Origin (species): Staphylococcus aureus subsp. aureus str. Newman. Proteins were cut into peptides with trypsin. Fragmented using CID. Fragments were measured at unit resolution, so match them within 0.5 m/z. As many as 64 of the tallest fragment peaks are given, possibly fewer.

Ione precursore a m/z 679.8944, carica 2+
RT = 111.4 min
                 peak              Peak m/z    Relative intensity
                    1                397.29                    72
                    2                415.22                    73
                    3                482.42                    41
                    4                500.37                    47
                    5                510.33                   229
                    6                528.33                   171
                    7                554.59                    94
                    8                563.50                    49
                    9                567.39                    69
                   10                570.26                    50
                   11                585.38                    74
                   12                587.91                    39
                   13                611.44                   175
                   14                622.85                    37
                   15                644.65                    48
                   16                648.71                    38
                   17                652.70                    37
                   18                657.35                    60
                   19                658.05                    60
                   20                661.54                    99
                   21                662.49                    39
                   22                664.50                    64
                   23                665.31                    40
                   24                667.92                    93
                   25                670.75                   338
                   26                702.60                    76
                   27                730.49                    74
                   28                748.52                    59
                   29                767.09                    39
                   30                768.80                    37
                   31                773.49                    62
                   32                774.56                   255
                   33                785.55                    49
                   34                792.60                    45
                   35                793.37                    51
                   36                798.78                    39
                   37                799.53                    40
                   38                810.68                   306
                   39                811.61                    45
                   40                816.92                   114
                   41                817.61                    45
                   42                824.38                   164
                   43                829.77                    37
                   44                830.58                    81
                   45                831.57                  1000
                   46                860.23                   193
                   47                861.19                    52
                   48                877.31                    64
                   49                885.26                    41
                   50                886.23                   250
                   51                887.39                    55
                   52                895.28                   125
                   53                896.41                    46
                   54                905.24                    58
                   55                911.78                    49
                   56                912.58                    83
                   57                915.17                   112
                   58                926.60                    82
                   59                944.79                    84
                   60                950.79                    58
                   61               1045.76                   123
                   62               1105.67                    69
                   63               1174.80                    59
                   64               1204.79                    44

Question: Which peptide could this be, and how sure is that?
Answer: AIETLGYPFIVK[+8.0142]
Conf.: 99%
Next best: nothing close

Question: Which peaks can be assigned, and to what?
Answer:
m/z 397.29: b4-H2O
m/z 415.22: b4
m/z 500.37: a5
m/z 510.33: b5-H2O
m/z 528.33: b5
m/z 567.39: b6-H2O
m/z 585.38: b6
m/z 587.91: y10 2+
m/z 611.44: y5
m/z 670.75: p-H2O 2+
m/z 730.49: b7-H2O
m/z 748.52: b7
m/z 774.56: y6
m/z 831.57: y7
m/z 926.60: y8-H2O
m/z 944.79: y8
m/z 1045.76: y9
m/z 1105.67: b10
m/z 1174.80: y10
m/z 1204.79: b11